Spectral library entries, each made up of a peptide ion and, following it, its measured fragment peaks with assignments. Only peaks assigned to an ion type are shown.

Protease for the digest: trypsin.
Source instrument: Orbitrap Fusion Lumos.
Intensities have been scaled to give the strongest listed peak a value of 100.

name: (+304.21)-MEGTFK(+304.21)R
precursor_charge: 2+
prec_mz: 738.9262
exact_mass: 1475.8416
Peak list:
175.119, 20 "y1+";
305.214, 10 "intact tag";
436.254, 24 "b1+";
456.782, 13 "y5++";
565.297, 15 "b2+";
723.363, 9 "b4+";
729.923, 18 "parent-H2O++";
730.415, 100 "parent-NH3++";
870.432, 8 "b5+";
912.558, 35 "y5+";
1041.598, 15 "y6+"
Confidence in the match: 99%